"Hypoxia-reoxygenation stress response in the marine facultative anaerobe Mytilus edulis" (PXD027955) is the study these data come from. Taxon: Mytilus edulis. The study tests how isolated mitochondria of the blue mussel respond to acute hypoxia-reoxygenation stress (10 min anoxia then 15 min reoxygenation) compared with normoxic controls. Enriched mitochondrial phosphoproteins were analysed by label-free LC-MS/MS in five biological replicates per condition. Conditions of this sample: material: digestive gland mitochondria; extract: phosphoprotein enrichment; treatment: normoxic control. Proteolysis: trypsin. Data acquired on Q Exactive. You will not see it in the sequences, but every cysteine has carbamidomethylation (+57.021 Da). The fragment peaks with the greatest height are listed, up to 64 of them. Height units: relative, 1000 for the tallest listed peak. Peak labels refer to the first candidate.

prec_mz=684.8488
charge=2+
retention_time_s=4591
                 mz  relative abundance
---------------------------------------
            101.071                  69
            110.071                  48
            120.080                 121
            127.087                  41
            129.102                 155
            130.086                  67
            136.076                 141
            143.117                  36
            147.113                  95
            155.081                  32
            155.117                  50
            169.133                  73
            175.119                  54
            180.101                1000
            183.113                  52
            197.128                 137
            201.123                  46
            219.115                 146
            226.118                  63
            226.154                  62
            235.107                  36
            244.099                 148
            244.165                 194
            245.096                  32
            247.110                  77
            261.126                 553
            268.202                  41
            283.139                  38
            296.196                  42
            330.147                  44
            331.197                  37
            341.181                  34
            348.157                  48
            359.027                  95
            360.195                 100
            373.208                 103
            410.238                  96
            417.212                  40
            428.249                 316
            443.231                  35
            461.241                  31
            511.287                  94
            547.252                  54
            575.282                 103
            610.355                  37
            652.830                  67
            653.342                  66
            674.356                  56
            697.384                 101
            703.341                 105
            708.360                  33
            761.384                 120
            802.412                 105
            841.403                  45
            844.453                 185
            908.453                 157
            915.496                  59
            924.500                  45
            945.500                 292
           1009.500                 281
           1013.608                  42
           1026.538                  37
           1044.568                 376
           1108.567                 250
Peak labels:
- y1, 147.113
- y2, 244.165
- y3, 331.197
- y4, 428.249
- y5, 575.282
- y6, 674.356
- y7, 761.384
- y8, 908.453
- y9, 1009.500
- y10, 1108.567
- b2, 261.126
- b3, 360.195
- b4, 461.241
- y1-H2O, 129.102
- y1-NH3, 130.086
- y2-H2O, 226.154
- y4-H2O, 410.238
- y5-CH4SO, 511.287
- y6-CH4SO, 610.355
- y7-CH4SO, 697.384
- y8-CH4SO, 844.453
- y9-CH4SO, 945.500
- y10-CH4SO, 1044.568
- b2-CH4SO, 197.128
- b3-CH4SO, 296.196
- b4-H2O, 443.231
- M(ox)VT-H2O internal, 330.147
- M(ox)VT internal, 348.157
- immonium F, 120.080
Best candidate: IM(ox)VTFSVM(ox)PSPK
Reliability: high
Molecular formula: C61H101N13O18S2
Monoisotopic mass: 1367.6829 Da
Precursor mass error: +0.1 ppm
Intensity explained: 57%
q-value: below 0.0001
Protein: Tubulin beta chain (MEDL_33611, A0A8S3SIJ5)
Species: Mytilus edulis
Observed mass: 1367.683 Da
Order not fixed by the main ion series: I1-M2